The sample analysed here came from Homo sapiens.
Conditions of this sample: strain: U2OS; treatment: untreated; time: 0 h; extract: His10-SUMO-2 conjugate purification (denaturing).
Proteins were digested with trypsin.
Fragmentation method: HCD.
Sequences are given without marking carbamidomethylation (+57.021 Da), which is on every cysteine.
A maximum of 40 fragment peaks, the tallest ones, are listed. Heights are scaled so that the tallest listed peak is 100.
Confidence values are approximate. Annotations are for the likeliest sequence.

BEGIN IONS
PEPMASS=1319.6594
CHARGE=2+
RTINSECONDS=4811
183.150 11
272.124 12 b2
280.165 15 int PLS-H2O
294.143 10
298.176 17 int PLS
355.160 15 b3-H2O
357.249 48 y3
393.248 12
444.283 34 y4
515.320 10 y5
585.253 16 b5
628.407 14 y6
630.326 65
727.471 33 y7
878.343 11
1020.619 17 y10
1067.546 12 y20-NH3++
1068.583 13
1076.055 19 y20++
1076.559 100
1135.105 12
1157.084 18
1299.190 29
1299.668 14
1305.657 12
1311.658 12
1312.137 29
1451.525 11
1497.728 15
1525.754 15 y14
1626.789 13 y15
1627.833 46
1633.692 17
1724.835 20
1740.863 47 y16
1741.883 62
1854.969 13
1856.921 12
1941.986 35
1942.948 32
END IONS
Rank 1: [Carbamyl]-DITDPLSLNTCTDEGHVVLASPLK
Chance of being right: 99%
Could also be: none found
Modified residues: carbamylation on the N-terminus; Elemental formula: C112H184N30O41S; Species: Homo sapiens; Observed mass: 2637.304 Da